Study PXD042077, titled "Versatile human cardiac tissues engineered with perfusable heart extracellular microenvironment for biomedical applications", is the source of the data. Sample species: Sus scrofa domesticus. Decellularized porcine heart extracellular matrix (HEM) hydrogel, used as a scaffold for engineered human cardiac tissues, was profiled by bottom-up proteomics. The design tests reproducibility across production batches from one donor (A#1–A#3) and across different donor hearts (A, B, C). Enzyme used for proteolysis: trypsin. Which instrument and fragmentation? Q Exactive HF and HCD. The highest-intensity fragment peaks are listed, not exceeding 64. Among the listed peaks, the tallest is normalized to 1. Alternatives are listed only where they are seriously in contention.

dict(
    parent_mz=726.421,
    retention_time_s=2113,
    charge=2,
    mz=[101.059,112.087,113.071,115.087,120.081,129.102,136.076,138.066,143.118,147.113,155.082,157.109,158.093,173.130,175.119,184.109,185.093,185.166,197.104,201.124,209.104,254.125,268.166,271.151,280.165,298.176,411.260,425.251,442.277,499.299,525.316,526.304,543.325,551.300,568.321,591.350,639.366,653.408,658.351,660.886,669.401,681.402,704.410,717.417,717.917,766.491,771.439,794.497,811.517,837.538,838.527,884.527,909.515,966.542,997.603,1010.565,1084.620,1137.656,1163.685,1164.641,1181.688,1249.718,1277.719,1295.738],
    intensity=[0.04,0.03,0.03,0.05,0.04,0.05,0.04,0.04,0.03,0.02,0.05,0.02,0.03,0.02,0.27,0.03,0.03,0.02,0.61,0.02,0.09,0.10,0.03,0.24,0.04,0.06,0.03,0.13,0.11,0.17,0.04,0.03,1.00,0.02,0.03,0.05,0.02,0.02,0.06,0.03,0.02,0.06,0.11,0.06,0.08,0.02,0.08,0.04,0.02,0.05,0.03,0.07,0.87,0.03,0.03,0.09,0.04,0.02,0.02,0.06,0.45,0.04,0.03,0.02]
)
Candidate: [Carbamidomethyl]-GRPSLILDTPGLR
Confidence: 75%
Competing matches: other [25%]
Measured neutral mass: 1450.827 Da
Identified fragments:
543.33 y5
909.52 b8
1181.69 y11
175.12 y1
271.15 b2
499.30 y9++
425.25 y4-NH3
442.28 y4
254.13 b2-NH3
1010.57 b9
771.44 y7
717.92 parent-NH3++
884.53 y8
717.42 parent-H2O++
658.35 y6
298.18 int. PSL
1164.64 b11
681.40 b6
591.35 y11++
155.08 int. PG
525.32 y5-H2O
280.17 int. PSL-H2O
794.50 b7
158.09 y1-NH3
1277.72 b12
411.26 int. PSLI
112.09 imm. R-NH3
526.30 y5-NH3
660.89 y12-NH3++
185.09 int. PS
268.17 int. PGL
997.60 y9
568.32 b5
639.37 b12++
766.49 a7
201.12 int. SL
653.41 a6
1163.69 y11-H2O
669.40 y12++
551.30 b5-NH3
157.11 y1-H2O
173.13 int. SL-CO